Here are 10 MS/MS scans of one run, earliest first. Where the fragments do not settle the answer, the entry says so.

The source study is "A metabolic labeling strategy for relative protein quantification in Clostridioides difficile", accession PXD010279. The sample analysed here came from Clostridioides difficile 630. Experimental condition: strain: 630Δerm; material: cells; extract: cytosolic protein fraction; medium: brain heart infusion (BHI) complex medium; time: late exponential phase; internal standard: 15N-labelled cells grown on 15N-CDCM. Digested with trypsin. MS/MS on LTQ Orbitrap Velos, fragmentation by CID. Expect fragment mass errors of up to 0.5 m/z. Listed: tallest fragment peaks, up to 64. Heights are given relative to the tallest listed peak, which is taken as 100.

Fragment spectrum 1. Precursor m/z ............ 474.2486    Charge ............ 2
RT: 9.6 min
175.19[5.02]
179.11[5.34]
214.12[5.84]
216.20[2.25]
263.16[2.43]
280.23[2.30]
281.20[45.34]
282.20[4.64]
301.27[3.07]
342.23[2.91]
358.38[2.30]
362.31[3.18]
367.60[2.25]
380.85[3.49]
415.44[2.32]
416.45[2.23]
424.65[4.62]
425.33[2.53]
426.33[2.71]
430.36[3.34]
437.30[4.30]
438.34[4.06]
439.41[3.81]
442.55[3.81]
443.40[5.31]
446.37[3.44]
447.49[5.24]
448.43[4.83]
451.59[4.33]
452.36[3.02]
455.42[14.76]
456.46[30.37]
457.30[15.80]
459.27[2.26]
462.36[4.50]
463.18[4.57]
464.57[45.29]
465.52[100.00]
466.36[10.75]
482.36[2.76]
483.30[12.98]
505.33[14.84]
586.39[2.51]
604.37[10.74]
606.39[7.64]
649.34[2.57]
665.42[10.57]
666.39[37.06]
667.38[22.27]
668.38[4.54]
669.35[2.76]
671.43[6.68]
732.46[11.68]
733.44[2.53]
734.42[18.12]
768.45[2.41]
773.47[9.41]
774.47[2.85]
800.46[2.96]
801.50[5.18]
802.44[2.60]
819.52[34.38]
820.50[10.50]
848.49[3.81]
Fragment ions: y1 +R at 175.19, y5 at 505.33, y6 +V at 604.37, y7 +Q at 732.46, y8 +S at 819.52, b2 +KS at 216.20, b4 +QV at 443.40, b8 at 773.47, y4-H2O at 430.36, y6-H2O at 586.39, y8-H2O at 801.50, b4-H2O at 425.33, b4-NH3 at 426.33, b5-H2O at 482.36, b5-NH3 at 483.30, parent-H2O(2+) at 465.52, y7+i at 733.44, b8+i at 774.47, y8+i at 820.50
Interpretation: KSQVGTGDR
Chance of being right: 0.99
Molecular formula: C37H66N14O15; Protein match: Peptide chain release factor 1 (prfA, Q180Y2); Species: Clostridioides difficile

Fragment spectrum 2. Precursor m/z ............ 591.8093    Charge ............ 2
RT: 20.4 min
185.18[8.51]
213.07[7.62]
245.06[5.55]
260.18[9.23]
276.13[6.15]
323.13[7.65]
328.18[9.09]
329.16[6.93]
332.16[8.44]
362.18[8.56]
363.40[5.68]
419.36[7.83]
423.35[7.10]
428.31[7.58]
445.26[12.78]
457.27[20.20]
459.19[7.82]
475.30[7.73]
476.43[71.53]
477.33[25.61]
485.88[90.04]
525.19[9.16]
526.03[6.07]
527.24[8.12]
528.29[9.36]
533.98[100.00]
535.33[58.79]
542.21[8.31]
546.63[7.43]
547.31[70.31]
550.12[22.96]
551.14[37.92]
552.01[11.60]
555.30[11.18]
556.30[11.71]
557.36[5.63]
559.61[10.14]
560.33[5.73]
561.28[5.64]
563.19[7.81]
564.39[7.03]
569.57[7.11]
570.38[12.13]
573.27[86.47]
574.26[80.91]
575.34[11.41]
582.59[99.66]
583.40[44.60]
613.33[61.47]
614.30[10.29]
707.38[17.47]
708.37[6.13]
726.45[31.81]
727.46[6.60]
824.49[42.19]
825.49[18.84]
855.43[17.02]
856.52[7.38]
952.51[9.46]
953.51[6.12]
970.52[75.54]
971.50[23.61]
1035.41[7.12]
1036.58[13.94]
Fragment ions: y4 at 362.18, y5 +N at 476.43, y6 +H at 613.33, y7 +I at 726.45, y8 +E at 855.43, y8(2+) at 428.31, y9 +D at 970.52, y9(2+) at 485.88, y10(2+) +V at 535.33, b2 +IV at 213.07, b3 +D at 328.18, b4 +E at 457.27, b5 +I at 570.38, b6 +H at 707.38, b10 at 1036.58, y5-NH3 at 459.19, y8-H2O(2+) at 419.36, y9-H2O at 952.51, a2 at 185.18, parent-H2O(2+) at 582.59, y5+i at 477.33, y6+i at 614.30, y7+i at 727.46, y8+i at 856.52, y9+i at 971.50
Interpretation: IVDEIHNSGAK
Chance of being right: 0.99
Molecular formula: C50H83N15O18; Protein match: Oxidoreductase (Fad-binding domain) (CD630_28260, Q183Q9); Species: Clostridioides difficile

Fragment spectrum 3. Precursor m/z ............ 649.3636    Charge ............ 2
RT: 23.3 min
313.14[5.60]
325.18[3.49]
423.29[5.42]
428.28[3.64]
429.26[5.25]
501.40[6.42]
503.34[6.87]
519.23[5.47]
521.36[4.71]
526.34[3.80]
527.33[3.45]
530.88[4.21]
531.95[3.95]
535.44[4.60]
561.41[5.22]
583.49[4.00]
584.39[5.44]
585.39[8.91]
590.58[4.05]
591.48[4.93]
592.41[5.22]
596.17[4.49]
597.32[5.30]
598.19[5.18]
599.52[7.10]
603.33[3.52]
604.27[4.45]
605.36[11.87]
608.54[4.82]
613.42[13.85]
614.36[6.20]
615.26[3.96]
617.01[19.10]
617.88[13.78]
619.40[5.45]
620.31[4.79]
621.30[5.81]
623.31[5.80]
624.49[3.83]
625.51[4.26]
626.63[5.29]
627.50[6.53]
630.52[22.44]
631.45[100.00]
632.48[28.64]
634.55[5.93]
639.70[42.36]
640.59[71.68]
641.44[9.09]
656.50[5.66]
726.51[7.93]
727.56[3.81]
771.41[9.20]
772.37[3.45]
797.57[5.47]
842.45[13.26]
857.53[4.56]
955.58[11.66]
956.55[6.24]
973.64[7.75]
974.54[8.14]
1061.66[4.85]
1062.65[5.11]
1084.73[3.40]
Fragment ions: y4 at 501.40, y7 +PGA at 726.51, y8 +A at 797.57, y10 +GT at 955.58, y12(2+) +NN at 592.41, b3-H2O at 325.18, parent-H2O(2+) at 640.59, y7+i at 727.56, y10+i at 956.55
Interpretation: NNNGTAPGAILKK
Chance of being right: 0.90
Molecular formula: C55H96N18O18; Protein match: Putative competence-damage inducible protein (cinA, Q18BS8); Species: Clostridioides difficile

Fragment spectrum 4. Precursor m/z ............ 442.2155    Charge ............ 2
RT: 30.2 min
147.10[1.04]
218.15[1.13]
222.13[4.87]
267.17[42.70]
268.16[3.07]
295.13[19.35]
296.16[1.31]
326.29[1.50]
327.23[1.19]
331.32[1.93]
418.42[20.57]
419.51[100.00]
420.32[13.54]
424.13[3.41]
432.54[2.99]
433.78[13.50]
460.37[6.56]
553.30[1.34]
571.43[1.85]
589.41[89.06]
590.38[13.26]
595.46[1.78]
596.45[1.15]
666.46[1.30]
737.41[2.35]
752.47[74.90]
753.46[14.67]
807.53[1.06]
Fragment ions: y3 +LAK at 331.32, y4 +E at 460.37, y5 +E at 589.41, y6 +Y at 752.47, b2 +MY at 295.13, b3 +E at 424.13, b4 +E at 553.30, b6 +LA at 737.41, y5-H2O at 571.43, a2 at 267.17, y5+i at 590.38, y6+i at 753.46
Interpretation: MYEELAK
Chance of being right: 0.99
Molecular formula: C39H62N8O13S; Protein match: 2-hydroxyacyl-CoA dehydratase (CD630_17490, Q186V7); Species: Clostridioides difficile

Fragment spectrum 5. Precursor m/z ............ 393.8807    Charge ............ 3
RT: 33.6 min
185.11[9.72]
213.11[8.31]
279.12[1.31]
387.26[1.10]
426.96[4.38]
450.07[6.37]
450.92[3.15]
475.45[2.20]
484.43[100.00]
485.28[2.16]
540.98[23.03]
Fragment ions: y7(2+) at 426.96, y8(2+) +D at 484.43, y9(2+) +I at 540.98, b2 +VI at 213.11, y8-H2O(2+) at 475.45, a2 at 185.11
Interpretation: VIDDVEKYAK
Chance of being right: 0.90
Molecular formula: C53H86N12O18; Protein match: Glycoside hydrolase, family 4 (CD630_25090, Q182J3); Species: Clostridioides difficile

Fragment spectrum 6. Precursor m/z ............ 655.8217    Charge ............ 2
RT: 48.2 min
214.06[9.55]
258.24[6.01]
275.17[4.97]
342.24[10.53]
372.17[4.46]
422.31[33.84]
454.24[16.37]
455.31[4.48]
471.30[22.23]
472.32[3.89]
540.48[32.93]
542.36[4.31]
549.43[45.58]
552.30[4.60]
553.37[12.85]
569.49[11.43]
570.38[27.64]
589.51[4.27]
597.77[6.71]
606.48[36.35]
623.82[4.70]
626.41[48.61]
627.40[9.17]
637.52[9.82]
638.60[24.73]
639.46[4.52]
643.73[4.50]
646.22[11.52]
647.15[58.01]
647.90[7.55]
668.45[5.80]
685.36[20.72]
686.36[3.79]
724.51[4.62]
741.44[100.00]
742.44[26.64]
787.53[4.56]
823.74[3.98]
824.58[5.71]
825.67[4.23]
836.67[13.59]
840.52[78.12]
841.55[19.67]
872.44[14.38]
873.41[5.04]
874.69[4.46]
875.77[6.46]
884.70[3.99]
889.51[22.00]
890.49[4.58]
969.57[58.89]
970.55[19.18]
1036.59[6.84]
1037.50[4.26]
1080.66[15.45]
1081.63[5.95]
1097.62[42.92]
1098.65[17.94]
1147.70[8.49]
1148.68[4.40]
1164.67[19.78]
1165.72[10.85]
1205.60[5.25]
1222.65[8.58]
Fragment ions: y2 +QK at 275.17, y3 +F at 422.31, y4 +F at 569.49, y5 +G at 626.41, y6 +D at 741.44, y7 +V at 840.52, y8 +E at 969.57, y9 +Q at 1097.62, y9(2+) at 549.43, y10(2+) +N at 606.48, b2 +VN at 214.06, b3 +Q at 342.24, b4 +E at 471.30, b5 +V at 570.38, b6 +D at 685.36, b7 +G at 742.44, b8 +F at 889.51, b9 +F at 1036.59, b10 +Q at 1164.67, y2-NH3 at 258.24, y9-NH3 at 1080.66, y9-H2O(2+) at 540.48, b4-NH3 at 454.24, b5-NH3 at 553.37, b6-NH3 at 668.45, b8-NH3 at 872.44, a5 at 542.36, parent-H2O(2+) at 647.15, b4-NH3+i at 455.31, b4+i at 472.32, y5+i at 627.40, b6+i at 686.36, y7+i at 841.55, b8-NH3+i at 873.41, b8+i at 890.49, y8+i at 970.55, b9+i at 1037.50, y9-NH3+i at 1081.63, y9+i at 1098.65, b10+i at 1165.72
Interpretation: VNQEVDGFFQK
Chance of being right: 0.99
Molecular formula: C59H87N15O19; Protein match: 37-kD nucleoid-associated bacterial protein (CD630_10610, Q18AR5); Species: Clostridioides difficile

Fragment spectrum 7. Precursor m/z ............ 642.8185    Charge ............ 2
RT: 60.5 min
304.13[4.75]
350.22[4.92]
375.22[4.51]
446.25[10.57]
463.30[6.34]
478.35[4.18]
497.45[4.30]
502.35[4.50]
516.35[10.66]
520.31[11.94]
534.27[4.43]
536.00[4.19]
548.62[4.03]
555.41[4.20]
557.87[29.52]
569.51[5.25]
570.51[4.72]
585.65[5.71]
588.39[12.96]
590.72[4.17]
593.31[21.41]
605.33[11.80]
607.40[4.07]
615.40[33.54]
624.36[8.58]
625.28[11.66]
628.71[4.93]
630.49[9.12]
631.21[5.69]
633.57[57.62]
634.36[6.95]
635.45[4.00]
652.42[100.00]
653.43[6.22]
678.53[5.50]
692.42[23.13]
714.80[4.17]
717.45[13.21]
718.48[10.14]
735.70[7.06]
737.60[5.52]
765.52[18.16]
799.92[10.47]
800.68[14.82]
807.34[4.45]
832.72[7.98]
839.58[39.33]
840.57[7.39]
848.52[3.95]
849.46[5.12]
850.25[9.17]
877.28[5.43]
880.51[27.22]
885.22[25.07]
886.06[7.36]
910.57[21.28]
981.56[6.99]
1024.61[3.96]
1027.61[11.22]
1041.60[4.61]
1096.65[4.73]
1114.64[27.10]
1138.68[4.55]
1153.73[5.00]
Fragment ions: y4 at 555.41, y5 +P at 652.42, y6 +I at 765.52, y7 +D at 880.51, y8 +F at 1027.61, y9 +S at 1114.64, y9(2+) at 557.87, y10(2+) +V at 607.40, b5 at 520.31, b9 at 1024.61, b10 +N at 1138.68, y9-H2O at 1096.65, b5-H2O at 502.35, b6-H2O at 615.40, y5+i at 653.43
Interpretation: AVSFDIPFM(ox)NK
Chance of being right: 0.99
Molecular formula: C59H89N13O17S; Protein match: Aspartate--ammonia ligase (asnA, Q183C9); Species: Clostridioides difficile

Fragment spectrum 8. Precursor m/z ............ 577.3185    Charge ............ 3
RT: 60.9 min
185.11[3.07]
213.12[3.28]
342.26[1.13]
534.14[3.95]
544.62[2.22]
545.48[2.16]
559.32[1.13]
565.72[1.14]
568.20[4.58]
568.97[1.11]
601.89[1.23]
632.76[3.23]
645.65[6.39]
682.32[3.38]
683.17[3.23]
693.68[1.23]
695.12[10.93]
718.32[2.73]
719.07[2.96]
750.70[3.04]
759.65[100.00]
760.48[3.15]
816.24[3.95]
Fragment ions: y12(2+) at 645.65, y13(2+) +V at 695.12, y14(2+) +E at 759.65, y15(2+) +I at 816.24, b2 +VI at 213.12, b3 +E at 342.26, a2 at 185.11
Interpretation: VIEVSIPVKMDDGSIK
Chance of being right: 0.90
Molecular formula: C76H132N18O25S

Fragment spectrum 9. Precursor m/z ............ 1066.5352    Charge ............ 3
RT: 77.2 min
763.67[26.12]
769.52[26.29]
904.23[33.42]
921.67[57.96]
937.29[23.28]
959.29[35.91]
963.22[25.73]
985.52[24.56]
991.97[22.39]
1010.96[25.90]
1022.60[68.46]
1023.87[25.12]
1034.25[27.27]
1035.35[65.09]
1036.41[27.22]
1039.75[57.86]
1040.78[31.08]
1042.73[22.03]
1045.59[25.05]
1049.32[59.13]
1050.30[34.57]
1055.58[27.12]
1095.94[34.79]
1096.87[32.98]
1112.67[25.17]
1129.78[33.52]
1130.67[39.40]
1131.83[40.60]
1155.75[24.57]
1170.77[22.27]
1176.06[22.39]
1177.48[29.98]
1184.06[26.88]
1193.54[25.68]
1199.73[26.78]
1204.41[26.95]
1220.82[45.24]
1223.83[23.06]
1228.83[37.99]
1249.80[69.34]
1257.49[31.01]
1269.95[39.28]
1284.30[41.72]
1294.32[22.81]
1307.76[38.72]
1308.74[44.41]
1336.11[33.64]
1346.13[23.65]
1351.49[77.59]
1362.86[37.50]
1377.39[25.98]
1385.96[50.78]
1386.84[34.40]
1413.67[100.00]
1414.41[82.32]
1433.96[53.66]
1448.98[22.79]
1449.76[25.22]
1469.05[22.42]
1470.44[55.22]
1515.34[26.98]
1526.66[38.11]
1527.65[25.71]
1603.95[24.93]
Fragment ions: y10 at 1129.78, y26(2+) at 1385.96, b18(2+) at 904.23, b19(2+) +Y at 985.52, b20(2+) +V at 1035.35, b29(2+) at 1526.66, y9-NH3 at 1055.58, y10-NH3 at 1112.67, y13 or b14 at 1448.98
Interpretation: TLNVPFAM(ox)ADATSLTEAGYVGEDVENILLK
Chance of being right: 0.60

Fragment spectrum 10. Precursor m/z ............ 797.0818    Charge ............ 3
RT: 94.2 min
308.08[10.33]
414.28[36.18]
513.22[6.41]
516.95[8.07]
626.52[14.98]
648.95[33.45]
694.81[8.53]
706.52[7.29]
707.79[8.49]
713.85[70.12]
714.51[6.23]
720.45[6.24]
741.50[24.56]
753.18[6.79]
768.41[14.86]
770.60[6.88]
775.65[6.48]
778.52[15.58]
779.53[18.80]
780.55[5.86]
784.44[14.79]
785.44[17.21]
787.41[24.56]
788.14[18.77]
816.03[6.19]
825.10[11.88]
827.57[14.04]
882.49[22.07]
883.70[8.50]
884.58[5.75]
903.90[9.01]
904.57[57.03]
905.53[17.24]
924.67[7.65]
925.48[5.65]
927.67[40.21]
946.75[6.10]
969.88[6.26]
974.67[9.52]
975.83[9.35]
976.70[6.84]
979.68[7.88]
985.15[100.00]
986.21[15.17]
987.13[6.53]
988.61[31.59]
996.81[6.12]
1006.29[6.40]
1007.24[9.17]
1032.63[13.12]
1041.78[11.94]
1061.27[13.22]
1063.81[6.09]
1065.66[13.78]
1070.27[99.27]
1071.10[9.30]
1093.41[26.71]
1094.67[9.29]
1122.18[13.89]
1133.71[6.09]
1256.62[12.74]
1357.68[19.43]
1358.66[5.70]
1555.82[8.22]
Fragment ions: y4 at 414.28, y6 +LV at 626.52, y7 +D at 741.50, y8 +Y at 904.57, y9 +K at 1032.63, y9(2+) at 516.95, y10 +T at 1133.71, y11(2+) +Y at 648.95, y12(2+) +D at 706.52, y13(2+) +K at 770.60, y14(2+) +N at 827.57, y16(2+) +SL at 927.67, y17(2+) +D at 985.15, y18(2+) +I at 1041.78, y18(3+) at 694.81, y19(2+) +G at 1070.27, y19(3+) at 713.85, y20(3+) +Y at 768.41, b3 +SYG at 308.08, b10 at 1093.41, b11 +Y at 1256.62, b12 +T at 1357.68, b14(2+) +KY at 825.10, b15(2+) +D at 882.49, b17(2+) +LV at 988.61, b19(2+) +PG at 1065.66, b20(2+) +L at 1122.18, y19-H2O(2+) at 1061.27, b14-H2O(2+) at 816.03, b17-H2O(2+) at 979.68, y8+i at 905.53, b12+i at 1358.66
Interpretation: SYGIDSLNKDYTKYDLVPGLK
Chance of being right: 0.99
Molecular formula: C109H169N25O35; Protein match: Aminotransferase (aspC, Q18CJ7); Species: Clostridioides difficile